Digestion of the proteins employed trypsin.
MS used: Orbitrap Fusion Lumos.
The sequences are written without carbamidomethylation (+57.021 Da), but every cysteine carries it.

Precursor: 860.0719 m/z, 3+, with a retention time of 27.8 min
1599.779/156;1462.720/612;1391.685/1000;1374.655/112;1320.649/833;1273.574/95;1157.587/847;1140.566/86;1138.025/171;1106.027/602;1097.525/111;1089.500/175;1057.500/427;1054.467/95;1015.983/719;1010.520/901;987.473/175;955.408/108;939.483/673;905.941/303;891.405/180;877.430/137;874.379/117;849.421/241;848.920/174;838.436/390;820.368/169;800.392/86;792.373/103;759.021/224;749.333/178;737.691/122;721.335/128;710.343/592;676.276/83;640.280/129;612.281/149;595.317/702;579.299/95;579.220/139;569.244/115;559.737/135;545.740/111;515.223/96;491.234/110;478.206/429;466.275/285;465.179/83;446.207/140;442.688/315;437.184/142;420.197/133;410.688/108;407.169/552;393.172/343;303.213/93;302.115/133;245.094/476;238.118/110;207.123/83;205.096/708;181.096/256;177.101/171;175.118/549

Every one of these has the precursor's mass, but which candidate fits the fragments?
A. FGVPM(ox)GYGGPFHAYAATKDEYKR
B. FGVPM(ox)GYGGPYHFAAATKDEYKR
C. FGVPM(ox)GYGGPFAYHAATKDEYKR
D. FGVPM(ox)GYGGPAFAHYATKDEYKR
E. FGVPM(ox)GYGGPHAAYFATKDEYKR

FGVPM(ox)GYGGPHAAYFATKDEYKR, listed as E. Series b and y, matched ions: 20 for A, 21 for B, 20 for C, 19 for D and 24 for E.

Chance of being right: 0.99
Peak assignments:
  175.118 y1
  303.213 y2
  466.275 y3
  595.317 y4
  710.343 y5
  838.436 y6
  939.483 y7
  1010.520 y8
  1157.587 y9
  579.299 y9 2+
  1320.649 y10
  1391.685 y11
  1462.720 y12
  1599.779 y13
  800.392 y13 2+
  848.920 y14 2+
  877.430 y15 2+
  905.941 y16 2+
  987.473 y17 2+
  1015.983 y18 2+
  1089.500 y19 2+
  1138.025 y20 2+
  759.021 y20 3+
  205.096 b2
  820.368 b16 2+
  1140.566 y9-NH3
  1374.655 y11-NH3
  1057.500 y19-CH4SO 2+
  1106.027 y20-CH4SO 2+
  177.101 a2
  245.094 internal PM(ox)
  302.115 internal PM(ox)G
  465.179 internal PM(ox)GY
  579.220 internal PM(ox)GYGG
  849.421 y14 2+ iso1